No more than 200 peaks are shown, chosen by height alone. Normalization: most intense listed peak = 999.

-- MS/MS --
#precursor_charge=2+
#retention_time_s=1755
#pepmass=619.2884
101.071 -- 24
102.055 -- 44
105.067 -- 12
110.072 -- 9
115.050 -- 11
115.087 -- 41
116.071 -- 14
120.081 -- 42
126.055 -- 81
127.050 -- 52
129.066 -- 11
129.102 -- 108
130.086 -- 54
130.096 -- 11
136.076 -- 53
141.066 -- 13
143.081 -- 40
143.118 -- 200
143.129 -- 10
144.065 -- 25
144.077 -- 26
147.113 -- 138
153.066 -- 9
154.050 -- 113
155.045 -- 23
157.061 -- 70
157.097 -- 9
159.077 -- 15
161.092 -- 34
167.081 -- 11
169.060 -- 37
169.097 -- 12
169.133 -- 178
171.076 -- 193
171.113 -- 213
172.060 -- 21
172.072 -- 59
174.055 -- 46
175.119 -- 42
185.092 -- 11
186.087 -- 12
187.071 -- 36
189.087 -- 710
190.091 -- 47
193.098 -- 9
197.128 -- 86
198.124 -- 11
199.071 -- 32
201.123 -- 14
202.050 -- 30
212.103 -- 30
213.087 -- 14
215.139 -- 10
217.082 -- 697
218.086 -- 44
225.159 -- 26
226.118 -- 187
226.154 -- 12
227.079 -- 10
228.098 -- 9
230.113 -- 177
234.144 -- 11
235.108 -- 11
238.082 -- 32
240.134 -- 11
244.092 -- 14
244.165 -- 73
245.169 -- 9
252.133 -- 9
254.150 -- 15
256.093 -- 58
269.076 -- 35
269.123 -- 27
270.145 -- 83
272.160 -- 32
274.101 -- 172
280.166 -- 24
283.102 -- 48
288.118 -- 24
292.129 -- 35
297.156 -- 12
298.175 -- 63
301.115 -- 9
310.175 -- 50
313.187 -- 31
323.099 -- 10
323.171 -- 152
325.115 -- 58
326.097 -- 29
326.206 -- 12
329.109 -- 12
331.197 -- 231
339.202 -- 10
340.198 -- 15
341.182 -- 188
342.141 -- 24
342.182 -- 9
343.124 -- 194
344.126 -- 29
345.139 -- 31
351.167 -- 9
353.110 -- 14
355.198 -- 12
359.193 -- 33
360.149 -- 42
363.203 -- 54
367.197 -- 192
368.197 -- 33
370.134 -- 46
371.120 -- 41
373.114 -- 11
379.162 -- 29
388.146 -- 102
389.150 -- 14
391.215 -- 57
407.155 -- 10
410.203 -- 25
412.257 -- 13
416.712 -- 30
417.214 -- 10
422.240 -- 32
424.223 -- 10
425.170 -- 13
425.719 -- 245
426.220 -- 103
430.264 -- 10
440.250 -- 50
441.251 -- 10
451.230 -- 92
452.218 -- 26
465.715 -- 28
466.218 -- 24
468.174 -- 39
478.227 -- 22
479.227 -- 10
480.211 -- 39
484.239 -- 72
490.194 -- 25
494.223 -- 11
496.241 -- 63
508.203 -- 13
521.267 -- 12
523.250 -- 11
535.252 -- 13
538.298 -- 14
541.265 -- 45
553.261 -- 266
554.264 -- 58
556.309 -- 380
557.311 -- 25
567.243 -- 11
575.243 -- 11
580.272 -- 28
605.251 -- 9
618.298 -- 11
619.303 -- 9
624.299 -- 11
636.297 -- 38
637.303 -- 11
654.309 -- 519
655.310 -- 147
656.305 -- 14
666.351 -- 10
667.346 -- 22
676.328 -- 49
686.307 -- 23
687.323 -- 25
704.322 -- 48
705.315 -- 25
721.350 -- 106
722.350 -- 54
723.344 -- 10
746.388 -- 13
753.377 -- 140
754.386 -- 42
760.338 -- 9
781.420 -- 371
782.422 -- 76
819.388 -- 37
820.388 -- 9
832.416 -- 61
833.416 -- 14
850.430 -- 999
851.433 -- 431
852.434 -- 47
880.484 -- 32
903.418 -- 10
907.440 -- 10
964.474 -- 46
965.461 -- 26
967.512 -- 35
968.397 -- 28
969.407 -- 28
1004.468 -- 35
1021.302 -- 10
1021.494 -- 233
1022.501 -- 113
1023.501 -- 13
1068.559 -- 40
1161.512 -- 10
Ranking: {"SEGNPVTGEGYK": "99%"}
Modified residues: none; Molecular formula: C52H80N14O21; Calculated monoisotopic mass: 1236.5622 Da; Precursor error: +0.0 ppm; Cleavages seen: 10 of 11; Measured neutral mass: 1236.562 Da
Annotation:
147.113  y1
310.175  y2
367.197  y3
496.241  y4
553.261  y5
654.309  y6
753.377  y7
850.430  y8
425.719  y8^2+
964.474  y9
1021.494  y10
217.082  b2
274.101  b3
388.146  b4
129.102  y1-18
130.086  y1-17
478.227  y4-18
535.252  y5-18
636.297  y6-18
832.416  y8-18
416.712  y8-18^2+
1004.468  y10-17
199.071  b2-18
256.093  b3-18
370.134  b4-18
371.120  b4-17
468.174  b5-17
567.243  b6-17
189.087  a2
360.149  a4
141.066  internal TG-18
144.077  internal GN-28
159.077  internal TG
169.060  internal EG-18
169.133  internal PV-28
172.072  internal GN
187.071  internal EG
197.128  internal PV
201.123  internal VT
212.103  internal NP
244.092  internal GEG
269.123  internal GNP
280.166  internal PVT-18
283.102  internal EGN-18
288.118  internal TGE
298.175  internal PVT
301.115  internal EGN
345.139  internal TGEG
355.198  internal PVTG
407.155  internal GEGY
484.239  internal PVTGE
541.265  internal PVTGEG
102.055  imm E
136.076  imm Y
190.091  a2 isotope
218.086  b2 isotope
368.197  y3 isotope
389.150  b4 isotope
417.214  y8-18^2+ isotope
426.220  y8^2+ isotope
479.227  y4-18 isotope
554.264  y5 isotope
637.303  y6-18 isotope
655.310  y6 isotope
754.386  y7 isotope
833.416  y8-18 isotope
851.433  y8 isotope
852.434  y8 2nd isotope
1022.501  y10 isotope
1023.501  y10 2nd isotope

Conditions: The biological source of the sample is Drosophila melanogaster. Digestion protease: trypsin. Data were collected with HCD fragmentation on Q Exactive.